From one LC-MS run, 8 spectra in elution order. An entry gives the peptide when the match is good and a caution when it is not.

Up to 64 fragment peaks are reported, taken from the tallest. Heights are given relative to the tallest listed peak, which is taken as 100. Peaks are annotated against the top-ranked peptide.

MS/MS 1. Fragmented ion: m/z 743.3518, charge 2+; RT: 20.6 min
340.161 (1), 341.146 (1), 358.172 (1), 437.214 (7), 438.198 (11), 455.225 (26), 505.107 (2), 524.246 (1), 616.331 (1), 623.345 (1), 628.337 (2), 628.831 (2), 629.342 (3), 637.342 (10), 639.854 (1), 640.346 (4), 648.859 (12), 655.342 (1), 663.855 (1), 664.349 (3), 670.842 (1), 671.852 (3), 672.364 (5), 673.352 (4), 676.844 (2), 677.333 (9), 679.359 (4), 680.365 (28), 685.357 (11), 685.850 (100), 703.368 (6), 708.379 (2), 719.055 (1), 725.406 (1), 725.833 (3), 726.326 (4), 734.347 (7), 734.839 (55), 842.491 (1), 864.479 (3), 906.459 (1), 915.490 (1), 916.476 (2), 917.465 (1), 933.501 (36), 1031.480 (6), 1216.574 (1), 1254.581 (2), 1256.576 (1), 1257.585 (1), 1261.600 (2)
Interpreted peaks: {"340.161": "y3-18", "341.146": "y3-17", "358.172": "y3", "437.214": "y4-18", "438.198": "y4-17", "455.225": "y4", "524.246": "y5-98", "628.337": "b8-98^2+", "708.379": "b3", "734.347": "precursor-18^2+", "734.839": "precursor-17^2+", "864.479": "b4", "933.501": "b5-98", "1031.480": "b5"}
Ranking:
- (tmtpro)-C(cam)SRRS(ph)PPQN (99%)
Mods: a TMTpro tag on the N-terminus, carbamidomethylation on C1 and phosphorylation on S5; Chemical formula: C50[13C]7H98N19[15N]2O21PS; Precursor error: +0.7 ppm; Taxon: Plasmodium falciparum; Measured neutral mass: 1484.689 Da; Order taken from the database: C1-R3, P7-N9

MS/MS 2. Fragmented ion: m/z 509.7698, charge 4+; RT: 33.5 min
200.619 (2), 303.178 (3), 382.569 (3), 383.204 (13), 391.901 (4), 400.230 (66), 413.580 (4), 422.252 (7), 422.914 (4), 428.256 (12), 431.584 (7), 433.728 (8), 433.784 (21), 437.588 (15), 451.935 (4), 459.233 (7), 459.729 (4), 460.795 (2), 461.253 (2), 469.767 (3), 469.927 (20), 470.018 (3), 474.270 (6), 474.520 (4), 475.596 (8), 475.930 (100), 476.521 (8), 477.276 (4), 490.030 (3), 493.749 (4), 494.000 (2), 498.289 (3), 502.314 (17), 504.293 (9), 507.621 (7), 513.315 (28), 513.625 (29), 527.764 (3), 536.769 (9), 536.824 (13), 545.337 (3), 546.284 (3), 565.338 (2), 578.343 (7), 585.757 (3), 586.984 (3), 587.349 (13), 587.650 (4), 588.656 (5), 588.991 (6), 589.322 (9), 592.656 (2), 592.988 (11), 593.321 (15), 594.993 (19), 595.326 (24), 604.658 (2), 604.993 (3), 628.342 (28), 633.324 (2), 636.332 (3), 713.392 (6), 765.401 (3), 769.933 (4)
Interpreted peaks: {"200.619": "y4^2+", "303.178": "y3", "383.204": "y7^2+", "400.230": "y4", "433.728": "y8^2+", "433.784": "b2^2+", "502.314": "b3^2+", "513.315": "y5", "536.769": "y10-98^2+", "536.824": "b4-98^2+", "546.284": "b8^3+", "585.757": "y10^2+", "587.349": "b5-98^2+", "628.342": "y6", "636.332": "b5^2+", "713.392": "b7-98^2+", "765.401": "y7", "769.933": "b8-98^2+"}
Ranking:
- (tmtpro)-K(tmtpro)EHS(ph)THDLPAGR (95%)
Mods: a TMTpro tag on the N-terminus, a TMTpro tag on K1 and phosphorylation on S4; Chemical formula: C72[13C]14H141N22[15N]4O28P; Precursor error: +0.2 ppm; Taxon: Plasmodium falciparum; Measured neutral mass: 2035.050 Da; Order taken from the database: K1-E2, A10-R12

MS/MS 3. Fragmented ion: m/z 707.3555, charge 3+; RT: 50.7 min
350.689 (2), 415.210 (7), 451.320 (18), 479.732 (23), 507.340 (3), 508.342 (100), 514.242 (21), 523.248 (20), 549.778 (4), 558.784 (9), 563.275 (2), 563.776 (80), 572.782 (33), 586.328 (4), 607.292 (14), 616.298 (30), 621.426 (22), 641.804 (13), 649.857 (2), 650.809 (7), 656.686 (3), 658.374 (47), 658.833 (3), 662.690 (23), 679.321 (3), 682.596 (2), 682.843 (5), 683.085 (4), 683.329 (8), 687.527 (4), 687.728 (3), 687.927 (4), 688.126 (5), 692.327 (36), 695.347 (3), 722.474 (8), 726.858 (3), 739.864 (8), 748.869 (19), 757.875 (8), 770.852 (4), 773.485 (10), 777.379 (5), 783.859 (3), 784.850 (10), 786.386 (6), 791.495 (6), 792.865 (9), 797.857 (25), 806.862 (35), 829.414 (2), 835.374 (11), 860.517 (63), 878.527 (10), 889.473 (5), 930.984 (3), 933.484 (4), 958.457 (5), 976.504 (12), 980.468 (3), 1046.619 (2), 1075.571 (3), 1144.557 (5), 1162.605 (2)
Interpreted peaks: {"350.689": "b4^2+", "415.210": "b5^2+", "451.320": "y1", "479.732": "b6^2+", "508.342": "y2", "514.242": "b7-18^2+", "523.248": "b7^2+", "563.776": "b8-18^2+", "572.782": "b8^2+", "586.328": "b3", "607.292": "b9-18^2+", "616.298": "b9^2+", "621.426": "y3", "650.809": "b10-98^2+", "722.474": "y4", "757.875": "b12-98^2+", "786.386": "b13-98^2+", "791.495": "y5-98", "797.857": "b12-18^2+", "806.862": "b12^2+", "829.414": "b5", "835.374": "b13^2+", "878.527": "y6-98", "889.473": "y5", "958.457": "b6", "976.504": "y6", "1075.571": "y7", "1144.557": "b8", "1162.605": "y8"}
Ranking:
- (tmtpro)-GSHNEESVSS(ph)TLGK(tmtpro) (95%)
Mods: a TMTpro tag on the N-terminus, phosphorylation on S10 and a TMTpro tag on K14; Chemical formula: C73[13C]14H145N20[15N]4O34P; Precursor error: +0.1 ppm; Taxon: Plasmodium falciparum; Measured neutral mass: 2119.045 Da; Order taken from the database: G1-H3

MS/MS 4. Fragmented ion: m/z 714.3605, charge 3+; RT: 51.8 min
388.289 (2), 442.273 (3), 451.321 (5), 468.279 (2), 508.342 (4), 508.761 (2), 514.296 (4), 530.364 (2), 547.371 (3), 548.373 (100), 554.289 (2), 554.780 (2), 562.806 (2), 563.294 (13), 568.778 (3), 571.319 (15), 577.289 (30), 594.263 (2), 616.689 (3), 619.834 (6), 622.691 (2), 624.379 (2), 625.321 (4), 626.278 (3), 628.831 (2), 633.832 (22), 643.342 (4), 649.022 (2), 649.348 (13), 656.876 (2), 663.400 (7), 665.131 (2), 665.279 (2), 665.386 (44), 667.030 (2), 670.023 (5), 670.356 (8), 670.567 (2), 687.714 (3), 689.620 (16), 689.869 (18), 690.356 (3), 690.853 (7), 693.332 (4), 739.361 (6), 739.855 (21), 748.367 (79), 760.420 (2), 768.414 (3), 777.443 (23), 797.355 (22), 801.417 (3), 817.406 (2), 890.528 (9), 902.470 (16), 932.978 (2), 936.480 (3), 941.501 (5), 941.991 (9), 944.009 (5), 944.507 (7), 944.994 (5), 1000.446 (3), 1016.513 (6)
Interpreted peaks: {"442.273": "b1", "451.321": "y1", "508.761": "b6-98^2+", "514.296": "y6^2+", "530.364": "y2-18", "548.373": "y2", "562.806": "y7-17^2+", "571.319": "y7^2+", "577.289": "b7-98^2+", "624.379": "b3-98", "626.278": "b7^2+", "628.831": "y8^2+", "633.832": "b8-98^2+", "663.400": "y3", "690.853": "b9-98^2+", "748.367": "b10-98^2+", "760.420": "y4-17", "777.443": "y4", "797.355": "b10^2+", "801.417": "y11-98^2+", "890.528": "y5", "902.470": "b5-98", "1000.446": "b5", "1016.513": "b6-98"}
Ranking:
- (tmtpro)-HIS(ph)YDNHLNDPK(tmtpro) (99%)
Mods: a TMTpro tag on the N-terminus, phosphorylation on S3 and a TMTpro tag on K12; Chemical formula: C79[13C]14H144N21[15N]4O30P; Precursor error: -0.1 ppm; Taxon: Plasmodium falciparum; Measured neutral mass: 2140.060 Da; Order taken from the database: I2-Y4

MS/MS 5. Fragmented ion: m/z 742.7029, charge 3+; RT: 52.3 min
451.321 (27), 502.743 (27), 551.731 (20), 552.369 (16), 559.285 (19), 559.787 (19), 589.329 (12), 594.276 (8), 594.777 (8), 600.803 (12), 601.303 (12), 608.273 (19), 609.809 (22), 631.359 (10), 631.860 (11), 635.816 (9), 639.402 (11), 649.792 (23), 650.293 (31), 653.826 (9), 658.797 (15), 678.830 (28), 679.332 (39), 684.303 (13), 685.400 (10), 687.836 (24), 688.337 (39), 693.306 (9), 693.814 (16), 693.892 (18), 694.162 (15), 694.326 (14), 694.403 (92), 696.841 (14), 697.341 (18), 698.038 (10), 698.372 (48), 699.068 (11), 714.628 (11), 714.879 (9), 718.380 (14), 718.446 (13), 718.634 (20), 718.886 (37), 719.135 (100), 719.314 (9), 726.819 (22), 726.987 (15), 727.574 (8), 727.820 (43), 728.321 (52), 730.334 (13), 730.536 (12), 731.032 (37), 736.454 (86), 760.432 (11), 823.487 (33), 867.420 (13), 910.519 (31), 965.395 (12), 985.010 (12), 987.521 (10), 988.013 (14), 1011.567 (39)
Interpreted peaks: {"451.321": "y1", "502.743": "b6-98^2+", "551.731": "b6^2+", "552.369": "y2", "559.285": "b7-98^2+", "559.787": "b7-98^2+ isotope", "589.329": "b3-98", "608.273": "b7^2+", "609.809": "b8-98^2+", "631.359": "y9^2+", "631.860": "y9^2+ isotope", "639.402": "y3", "649.792": "b8-18^2+", "650.293": "b8-18^2+ isotope", "658.797": "b8^2+", "693.306": "b9-18^2+", "696.841": "b10-98^2+", "697.341": "b10-98^2+ isotope", "718.446": "y4-18", "736.454": "y4", "823.487": "y5", "867.420": "b5-98", "910.519": "y6", "965.395": "b5", "1011.567": "y7"}
Ranking:
- (tmtpro)-S(ph)NTYDHLTSSPSTK(tmtpro) (65%)
- (tmtpro)-SNT(ph)YDHLTSSPSTK(tmtpro) (30%)
Taxon: Plasmodium falciparum; Measured neutral mass: 2225.087 Da

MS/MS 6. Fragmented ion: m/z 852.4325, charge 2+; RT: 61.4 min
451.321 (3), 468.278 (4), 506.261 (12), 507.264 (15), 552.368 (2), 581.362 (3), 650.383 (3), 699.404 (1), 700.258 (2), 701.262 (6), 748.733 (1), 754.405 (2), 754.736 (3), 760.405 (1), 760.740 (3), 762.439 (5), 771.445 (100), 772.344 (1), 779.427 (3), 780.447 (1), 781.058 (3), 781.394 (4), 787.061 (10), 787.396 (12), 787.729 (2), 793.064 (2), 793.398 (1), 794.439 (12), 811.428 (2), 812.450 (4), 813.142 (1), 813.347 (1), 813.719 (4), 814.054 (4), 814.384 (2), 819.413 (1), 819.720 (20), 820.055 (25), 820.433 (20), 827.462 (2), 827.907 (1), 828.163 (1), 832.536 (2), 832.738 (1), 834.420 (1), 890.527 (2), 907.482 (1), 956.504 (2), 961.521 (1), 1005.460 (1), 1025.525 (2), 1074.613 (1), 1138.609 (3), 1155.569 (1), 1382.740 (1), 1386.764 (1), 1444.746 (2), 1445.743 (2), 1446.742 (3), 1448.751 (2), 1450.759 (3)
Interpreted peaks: {"451.321": "y1", "468.278": "b1", "552.368": "y2", "581.362": "b2", "650.383": "b3-98", "699.404": "y3", "779.427": "b4-98", "820.433": "precursor-64^2+", "827.462": "y4", "907.482": "b5-98", "956.504": "y5", "1005.460": "b5", "1025.525": "y6-98", "1138.609": "y7-98", "1155.569": "b7-98"}
Ranking:
- (tmtpro)-YLS(ph)EQM(ox)TK(tmtpro) (90%)
Mods: a TMTpro tag on the N-terminus, phosphorylation on S3, oxidation on M6 and a TMTpro tag on K8; Chemical formula: C59[13C]14H121N12[15N]4O25PS; Precursor error: +0.4 ppm; Taxon: Plasmodium falciparum; Measured neutral mass: 1702.850 Da; Order taken from the database: none

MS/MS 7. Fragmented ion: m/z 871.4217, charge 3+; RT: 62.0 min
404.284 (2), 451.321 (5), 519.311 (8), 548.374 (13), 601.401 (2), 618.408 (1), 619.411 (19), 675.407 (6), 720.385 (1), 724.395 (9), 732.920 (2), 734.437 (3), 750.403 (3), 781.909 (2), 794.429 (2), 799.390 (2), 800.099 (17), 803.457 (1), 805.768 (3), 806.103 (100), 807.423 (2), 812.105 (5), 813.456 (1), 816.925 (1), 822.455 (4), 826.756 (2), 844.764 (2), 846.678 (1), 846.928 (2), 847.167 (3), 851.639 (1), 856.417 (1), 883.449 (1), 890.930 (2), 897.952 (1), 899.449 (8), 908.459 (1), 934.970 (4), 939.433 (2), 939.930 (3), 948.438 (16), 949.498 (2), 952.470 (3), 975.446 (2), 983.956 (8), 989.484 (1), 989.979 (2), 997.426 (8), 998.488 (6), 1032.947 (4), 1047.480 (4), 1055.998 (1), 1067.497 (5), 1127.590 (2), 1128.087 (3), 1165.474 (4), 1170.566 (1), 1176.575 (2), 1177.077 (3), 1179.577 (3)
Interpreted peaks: {"404.284": "b1", "451.321": "y1", "519.311": "b2", "548.374": "y2", "601.401": "y3-18", "619.411": "y3", "675.407": "y7-98^2+", "720.385": "b4", "724.395": "y7^2+", "732.920": "y8-98^2+", "734.437": "y4", "750.403": "b8-98^2+", "781.909": "y8^2+", "799.390": "b8^2+", "803.457": "y5-98", "807.423": "b9-98^2+", "856.417": "b9^2+", "883.449": "b5", "890.930": "b10-98^2+", "897.952": "y10-98^2+", "948.438": "b11-98^2+", "952.470": "b6-98", "983.956": "b12-98^2+", "997.426": "b11^2+", "998.488": "y12-98^2+", "1032.947": "b12^2+", "1047.480": "y12^2+", "1055.998": "y13-98^2+", "1067.497": "b7-98", "1165.474": "b7"}
Ranking:
- (tmtpro)-VDSNYS(ph)DK(tmtpro)NS(ph)DAPK(tmtpro) (99%)
Mods: a TMTpro tag on the N-terminus, phosphorylation on S6, a TMTpro tag on K8, phosphorylation on S10 and a TMTpro tag on K14; Chemical formula: C87[13C]21H175N21[15N]6O42P2; Precursor error: +1.6 ppm; Taxon: Plasmodium falciparum; Measured neutral mass: 2611.243 Da; Order taken from the database: S3-N4

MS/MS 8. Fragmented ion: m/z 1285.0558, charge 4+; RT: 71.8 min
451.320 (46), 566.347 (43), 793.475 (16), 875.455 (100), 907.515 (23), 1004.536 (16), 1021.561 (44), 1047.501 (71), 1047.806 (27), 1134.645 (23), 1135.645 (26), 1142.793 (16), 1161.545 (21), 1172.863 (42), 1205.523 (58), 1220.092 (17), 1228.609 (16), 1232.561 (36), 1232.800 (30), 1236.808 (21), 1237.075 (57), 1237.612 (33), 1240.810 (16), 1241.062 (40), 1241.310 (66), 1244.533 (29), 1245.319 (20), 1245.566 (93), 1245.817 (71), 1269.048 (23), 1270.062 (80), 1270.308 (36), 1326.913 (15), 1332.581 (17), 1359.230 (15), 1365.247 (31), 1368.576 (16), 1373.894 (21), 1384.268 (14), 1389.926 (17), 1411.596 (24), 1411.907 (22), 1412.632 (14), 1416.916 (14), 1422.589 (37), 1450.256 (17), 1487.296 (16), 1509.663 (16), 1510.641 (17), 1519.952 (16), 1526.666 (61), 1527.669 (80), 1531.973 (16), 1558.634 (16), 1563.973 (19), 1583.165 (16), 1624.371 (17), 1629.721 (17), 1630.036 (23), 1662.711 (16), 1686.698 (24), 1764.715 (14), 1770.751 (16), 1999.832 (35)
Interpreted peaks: {"451.320": "y1", "566.347": "y2", "793.475": "y4", "875.455": "b5", "907.515": "y5", "1004.536": "y6-17", "1021.561": "y6", "1047.501": "b7", "1134.645": "y7", "1135.645": "y7 isotope", "1161.545": "b8", "1526.666": "b11", "1527.669": "b11 isotope"}
Ranking:
- (tmtpro)-LNNNDGDNSYDNENDM(ox)INNDYNERHSGNNS(ph)YINNNLDK(tmtpro) (30%)
- (tmtpro)-LNNNDGDNSYDNENDM(ox)INNDYNERHS(ph)GNNSYINNNLDK(tmtpro) (25%)
- (tmtpro)-LNNNDGDNS(ph)YDNENDM(ox)INNDYNERHSGNNSYINNNLDK(tmtpro) (10%)
- (tmtpro)-LNNNDGDNSYDNENDM(ox)INNDYNERHSGNNSY(ph)INNNLDK(tmtpro) (5%)
Measured neutral mass: 5136.194 Da

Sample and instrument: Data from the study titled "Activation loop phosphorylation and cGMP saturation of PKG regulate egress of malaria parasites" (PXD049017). The biological source of the sample is Plasmodium falciparum 3D7. Conditions of this sample: strain: 3D7; material: schizonts; treatment: compound 2 for 2 h then washout for 15 min; extract: phosphopeptides (SMOAC TiO2 and Fe-NTA), high pH reversed-phase fraction; tmt mix: PKG-GFP control, pkg T695A and pkg T695E lines (rapamycin treated), 3 biological x 2 technical replicates; fraction: 4. The protein sample was treated with trypsin for digestion. Run on Orbitrap Eclipse, fragmented with CID.